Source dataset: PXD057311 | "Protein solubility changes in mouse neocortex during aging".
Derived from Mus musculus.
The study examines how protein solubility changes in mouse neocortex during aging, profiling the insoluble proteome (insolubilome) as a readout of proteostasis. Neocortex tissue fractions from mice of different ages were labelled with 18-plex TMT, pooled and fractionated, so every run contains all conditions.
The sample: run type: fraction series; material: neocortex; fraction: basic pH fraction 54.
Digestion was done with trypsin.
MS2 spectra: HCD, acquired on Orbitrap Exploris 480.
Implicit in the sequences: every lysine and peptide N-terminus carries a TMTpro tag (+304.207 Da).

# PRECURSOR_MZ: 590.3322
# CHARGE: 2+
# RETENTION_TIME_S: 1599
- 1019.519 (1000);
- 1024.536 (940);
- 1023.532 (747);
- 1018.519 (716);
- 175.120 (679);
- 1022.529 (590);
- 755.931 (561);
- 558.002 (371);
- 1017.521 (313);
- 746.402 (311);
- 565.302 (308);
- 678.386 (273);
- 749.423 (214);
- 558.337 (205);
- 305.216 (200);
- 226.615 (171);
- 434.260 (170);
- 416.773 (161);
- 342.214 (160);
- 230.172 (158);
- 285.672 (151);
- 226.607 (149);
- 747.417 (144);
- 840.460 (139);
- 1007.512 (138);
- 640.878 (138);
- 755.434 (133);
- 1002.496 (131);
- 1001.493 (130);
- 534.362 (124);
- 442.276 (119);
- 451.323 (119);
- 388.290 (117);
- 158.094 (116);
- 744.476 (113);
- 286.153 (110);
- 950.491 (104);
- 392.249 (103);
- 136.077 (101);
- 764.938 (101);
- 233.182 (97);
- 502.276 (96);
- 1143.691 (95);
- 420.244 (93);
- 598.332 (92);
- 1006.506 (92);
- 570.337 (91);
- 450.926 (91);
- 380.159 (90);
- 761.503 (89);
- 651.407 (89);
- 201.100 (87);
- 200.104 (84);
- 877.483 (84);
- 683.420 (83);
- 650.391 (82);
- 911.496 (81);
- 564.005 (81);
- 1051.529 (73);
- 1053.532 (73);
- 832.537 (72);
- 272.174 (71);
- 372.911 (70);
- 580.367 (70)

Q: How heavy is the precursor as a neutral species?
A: Taking the proton mass 1.00728 off the m/z and then multiplying by 2 gives 1178.650 Da.

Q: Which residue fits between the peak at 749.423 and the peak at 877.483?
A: Measured gap 128.060 versus residue mass 128.059: a match to glutamine (Q).

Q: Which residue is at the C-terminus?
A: Residue: arginine (R).

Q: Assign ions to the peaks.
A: 175.120 (y1), 502.276 (y4), 746.402 (y6), 434.260 (b1), 565.302 (b2), 678.386 (b3), 749.423 (b4), 877.483 (b5), 158.094 (y1-NH3), 286.153 (y2-NH3), 598.332 (y5-NH3), 650.391 (a3), 305.216 (whole tag)

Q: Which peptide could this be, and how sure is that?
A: EMIAQQR, 0.99

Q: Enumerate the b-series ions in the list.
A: b1, b2, b3, b4 and b5.

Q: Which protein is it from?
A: Survival of motor neuron-related-splicing factor 30 (Smndc1, Q8BGT7), residues 144 to 150.

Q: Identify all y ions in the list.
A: y1, y4 and y6.

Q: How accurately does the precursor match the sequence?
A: Calc. m/z 590.3274, error +8.1 ppm.